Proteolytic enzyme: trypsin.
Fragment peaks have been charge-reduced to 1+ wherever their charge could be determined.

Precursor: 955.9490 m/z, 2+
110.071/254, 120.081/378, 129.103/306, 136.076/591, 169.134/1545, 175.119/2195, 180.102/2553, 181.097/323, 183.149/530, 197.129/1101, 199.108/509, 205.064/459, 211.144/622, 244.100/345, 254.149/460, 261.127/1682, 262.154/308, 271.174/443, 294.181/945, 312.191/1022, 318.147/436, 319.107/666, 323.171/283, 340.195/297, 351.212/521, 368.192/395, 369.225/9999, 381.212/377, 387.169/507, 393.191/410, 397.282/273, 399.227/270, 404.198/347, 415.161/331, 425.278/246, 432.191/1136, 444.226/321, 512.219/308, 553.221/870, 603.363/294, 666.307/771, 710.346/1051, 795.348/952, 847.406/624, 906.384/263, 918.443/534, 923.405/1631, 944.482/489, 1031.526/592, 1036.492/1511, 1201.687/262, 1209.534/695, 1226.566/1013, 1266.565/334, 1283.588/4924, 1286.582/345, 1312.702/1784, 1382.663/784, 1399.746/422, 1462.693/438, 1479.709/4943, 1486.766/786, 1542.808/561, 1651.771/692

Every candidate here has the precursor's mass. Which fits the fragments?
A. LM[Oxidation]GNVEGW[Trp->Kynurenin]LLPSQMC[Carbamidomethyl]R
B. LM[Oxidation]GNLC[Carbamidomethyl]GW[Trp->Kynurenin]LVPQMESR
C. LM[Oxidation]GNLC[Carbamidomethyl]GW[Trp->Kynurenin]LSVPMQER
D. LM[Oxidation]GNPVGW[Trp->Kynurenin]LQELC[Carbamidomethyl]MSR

D.

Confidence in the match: probable
Matched peaks: 175.119 y1 | 197.129 b2-CH4SO | 205.064 int(M[Oxidation]G) | 254.149 b3-CH4SO | 261.127 b2 | 262.154 y2 | 318.147 b3 | 319.107 int(M[Oxidation]GN) | 368.192 b4-CH4SO | 393.191 y3 | 404.198 a4 | 415.161 b4-NH3 | 432.191 b4 | 444.226 int(PVGW[Trp->Kynurenin]) | 512.219 b5-NH3 | 553.221 y4 | 666.307 y5 | 795.348 y6 | 906.384 y7-NH3 | 923.405 y7 | 1036.492 y8 | 1209.534 y9-NH3 | 1226.566 y9 | 1266.565 y10-NH3 | 1283.588 y10 | 1382.663 y11 | 1462.693 y12-NH3 | 1479.709 y12